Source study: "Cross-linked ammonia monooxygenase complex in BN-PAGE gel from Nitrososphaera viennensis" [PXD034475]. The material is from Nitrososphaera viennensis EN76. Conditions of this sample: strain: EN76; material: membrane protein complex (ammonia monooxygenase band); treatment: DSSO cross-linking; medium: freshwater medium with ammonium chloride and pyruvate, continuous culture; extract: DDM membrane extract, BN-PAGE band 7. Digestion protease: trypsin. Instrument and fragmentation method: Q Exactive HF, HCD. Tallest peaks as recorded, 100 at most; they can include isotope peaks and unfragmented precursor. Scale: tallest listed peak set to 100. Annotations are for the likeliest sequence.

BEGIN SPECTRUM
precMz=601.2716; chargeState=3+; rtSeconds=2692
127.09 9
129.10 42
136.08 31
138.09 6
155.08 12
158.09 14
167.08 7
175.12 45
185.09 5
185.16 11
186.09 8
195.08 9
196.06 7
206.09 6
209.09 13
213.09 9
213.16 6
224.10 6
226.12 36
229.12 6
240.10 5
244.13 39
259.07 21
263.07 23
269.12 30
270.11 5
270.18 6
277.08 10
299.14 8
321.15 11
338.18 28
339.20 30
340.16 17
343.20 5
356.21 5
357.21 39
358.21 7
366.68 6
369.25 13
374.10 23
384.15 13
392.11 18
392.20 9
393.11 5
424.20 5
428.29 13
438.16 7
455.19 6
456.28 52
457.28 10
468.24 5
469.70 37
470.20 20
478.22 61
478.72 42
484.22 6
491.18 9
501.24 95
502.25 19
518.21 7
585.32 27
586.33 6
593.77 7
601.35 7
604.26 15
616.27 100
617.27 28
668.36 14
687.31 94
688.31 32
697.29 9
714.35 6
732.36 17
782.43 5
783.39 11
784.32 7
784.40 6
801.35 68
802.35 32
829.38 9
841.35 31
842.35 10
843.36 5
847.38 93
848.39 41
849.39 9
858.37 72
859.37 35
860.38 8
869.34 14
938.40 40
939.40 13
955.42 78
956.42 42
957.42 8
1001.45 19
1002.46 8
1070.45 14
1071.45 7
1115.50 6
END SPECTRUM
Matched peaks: [(175.12, "y1 +R"), (338.18, "y2 +Y"), (501.24, "y3 +Y"), (616.27, "y4 +D"), (687.31, "y5 +A"), (801.35, "y6 +N"), (858.37, "y7 +G"), (955.42, "y8 +P"), (478.22, "y8^2"), (1070.45, "y9 +D"), (244.13, "b2 +DK"), (357.21, "b3 +L"), (456.28, "b4 +V"), (585.32, "b5 +E"), (732.36, "b6 +M(ox)"), (366.68, "b6^2"), (847.38, "b7 +D"), (424.20, "b7^2"), (1001.45, "b9 +PG"), (1115.50, "b10 +N"), (593.77, "b11^2 +A"), (158.09, "y1-NH3"), (321.15, "y2-NH3"), (484.22, "y3-NH3"), (784.32, "y6-NH3"), (841.35, "y7-NH3"), (938.40, "y8-NH3"), (469.70, "y8-NH3^2"), (226.12, "b2-H2O"), (339.20, "b3-H2O"), (668.36, "b6-CH4SO"), (714.35, "b6-H2O"), (783.39, "b7-CH4SO"), (829.38, "b7-H2O"), (428.29, "a4"), (127.09, "int. PG-CO"), (155.08, "int. PG"), (185.09, "int. DP-CO"), (185.16, "int. LV-CO"), (186.09, "int. NA"), (213.09, "int. DP"), (213.16, "int. LV"), (229.12, "int. VE"), (259.07, "int. EM(ox)-H2O"), (263.07, "int. M(ox)D"), (269.12, "int. PGN"), (270.11, "int. DPG"), (277.08, "int. EM(ox)"), (340.16, "int. PGNA"), (374.10, "int. EM(ox)D-H2O"), (384.15, "int. DPGN"), (392.11, "int. EM(ox)D"), (455.19, "int. PGNAD"), (491.18, "int. VEM(ox)D"), (136.08, "imm(Y)"), (358.21, "b3+i"), (393.11, "int. EM(ox)D+i"), (457.28, "b4+i"), (470.20, "y8-NH3^2+i"), (478.72, "y8^2+i"), (502.25, "y3+i"), (586.33, "b5+i"), (617.27, "y4+i"), (688.31, "y5+i"), (784.40, "b7-CH4SO+i"), (802.35, "y6+i"), (842.35, "y7-NH3+i"), (848.39, "b7+i"), (849.39, "b7+2i"), (859.37, "y7+i"), (860.38, "y7+2i"), (939.40, "y8-NH3+i"), (956.42, "y8+i"), (957.42, "y8+2i"), (1002.46, "b9+i"), (1071.45, "y9+i")]
Leading candidate: DKLVEM(ox)DPGNADYYR - 0.98
Modified residues: oxidation on M6; Chemical formula: C77H116N20O28S; Mass error: -3.3 ppm; Intensity explained: 90%; Bonds covered: 13 of 14; Taxon: Nitrososphaera viennensis; Precursor neutral mass: 1800.793 Da; Residues the ladder does not order: D1-K2